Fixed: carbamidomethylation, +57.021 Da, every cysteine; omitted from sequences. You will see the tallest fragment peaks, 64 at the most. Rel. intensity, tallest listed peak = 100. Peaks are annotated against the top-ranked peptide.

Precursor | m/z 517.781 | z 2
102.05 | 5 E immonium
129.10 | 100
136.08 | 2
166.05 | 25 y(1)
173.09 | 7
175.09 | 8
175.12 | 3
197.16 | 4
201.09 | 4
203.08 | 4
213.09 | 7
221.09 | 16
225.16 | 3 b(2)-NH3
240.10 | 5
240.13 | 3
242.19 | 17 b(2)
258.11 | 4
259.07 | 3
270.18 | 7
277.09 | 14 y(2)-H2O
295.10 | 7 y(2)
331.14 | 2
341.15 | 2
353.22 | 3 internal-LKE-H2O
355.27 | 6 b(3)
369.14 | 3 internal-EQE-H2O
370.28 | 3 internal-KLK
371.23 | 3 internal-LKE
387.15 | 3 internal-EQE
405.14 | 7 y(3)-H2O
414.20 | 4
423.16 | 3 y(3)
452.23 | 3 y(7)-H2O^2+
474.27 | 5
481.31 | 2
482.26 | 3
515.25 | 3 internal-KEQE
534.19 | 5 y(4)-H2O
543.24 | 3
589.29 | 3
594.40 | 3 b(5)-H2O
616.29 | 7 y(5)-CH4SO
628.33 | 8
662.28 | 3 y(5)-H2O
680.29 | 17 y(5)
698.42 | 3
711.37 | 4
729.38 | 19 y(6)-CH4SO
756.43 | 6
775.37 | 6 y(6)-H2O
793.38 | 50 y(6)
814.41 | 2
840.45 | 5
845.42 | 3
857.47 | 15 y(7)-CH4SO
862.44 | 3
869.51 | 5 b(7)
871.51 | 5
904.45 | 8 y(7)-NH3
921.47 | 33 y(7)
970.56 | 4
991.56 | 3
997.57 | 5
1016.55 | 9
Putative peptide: IKLKEQEM[+15.9949]
P(correct): 99%
Chemical formula: C44H79N11O15S | Matched intensity: 52% | Cleavages seen: 6 of 7 | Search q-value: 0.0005 | Protein match: V-type proton ATPase subunit (vha-16, Q95YD5) | Protein's organism: Caenorhabditis elegans | Neutral mass: 1033.547 Da | Residues whose order the peaks leave open: K4-E5

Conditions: Material from Caenorhabditis elegans was analysed. Meiotic nuclei isolated from young adults; anti-HA immunoprecipitation of SYP-4::HA, SDS-PAGE, in-gel trypsin or chymotrypsin digestion; nanoLC C18 (HSS T3) coupled to Orbitrap Fusion Lumos, positive mode, data-dependent MS/MS; Mascot search with phospho (STY). Sample conditions: strain: syp-4::ha(ie29); gfp::cosa-1(meIs8); genotype: HA-tagged SYP-4, GFP-tagged COSA-1; material: meiotic nuclei from germline; time: young adult (48 hours after L1); medium: peptone-enriched nematode growth medium with E. coli OP50; treatment: bait: anti-HA antibody (SYP-4::HA); extract: anti-HA immunoprecipitation, in-gel digestion. Enzyme: chymotrypsin.